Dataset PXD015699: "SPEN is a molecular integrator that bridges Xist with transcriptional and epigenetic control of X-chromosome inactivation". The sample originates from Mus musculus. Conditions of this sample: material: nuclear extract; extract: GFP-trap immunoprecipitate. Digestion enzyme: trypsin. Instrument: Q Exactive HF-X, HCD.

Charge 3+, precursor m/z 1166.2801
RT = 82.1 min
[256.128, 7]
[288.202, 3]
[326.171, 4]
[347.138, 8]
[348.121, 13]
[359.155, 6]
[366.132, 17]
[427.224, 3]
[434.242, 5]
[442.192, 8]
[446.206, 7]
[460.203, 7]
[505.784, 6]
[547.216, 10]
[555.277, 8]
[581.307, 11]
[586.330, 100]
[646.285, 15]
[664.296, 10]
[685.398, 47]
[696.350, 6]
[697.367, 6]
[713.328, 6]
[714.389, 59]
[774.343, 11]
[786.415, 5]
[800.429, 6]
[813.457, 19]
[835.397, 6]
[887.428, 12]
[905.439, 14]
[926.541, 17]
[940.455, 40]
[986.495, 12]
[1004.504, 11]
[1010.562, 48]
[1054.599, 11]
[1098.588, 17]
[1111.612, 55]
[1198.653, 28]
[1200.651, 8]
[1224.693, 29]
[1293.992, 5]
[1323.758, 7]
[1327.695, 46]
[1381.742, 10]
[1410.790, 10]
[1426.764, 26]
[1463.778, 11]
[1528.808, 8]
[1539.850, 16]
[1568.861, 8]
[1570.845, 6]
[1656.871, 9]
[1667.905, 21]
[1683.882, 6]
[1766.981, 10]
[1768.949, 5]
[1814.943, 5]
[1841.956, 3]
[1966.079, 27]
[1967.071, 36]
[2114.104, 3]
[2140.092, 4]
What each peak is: 288.202 -> y2 | 326.171 -> internal PLD | 359.155 -> b3 | 442.192 -> b4-H2O | 460.203 -> b4 | 505.784 -> y9++ | 555.277 -> b5-H2O | 685.398 -> y6 | 800.429 -> y7 | 1010.562 -> y9 | 1098.588 -> b9 | 1111.612 -> y10 | 1224.693 -> y11 | 1323.758 -> y12 | 1381.742 -> b12 | 1410.790 -> y13 | 1528.808 -> b13 | 1568.861 -> y15 | 1656.871 -> b14 | 1814.943 -> b16
First choice: TQETILQQRPSVFQGTNGTSVITPLDPTAQLR
Chance of being right: 99%
Modified residues: none
Precursor error: -3.9 ppm
Explained intensity: 30%
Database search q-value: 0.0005
Species: Mus musculus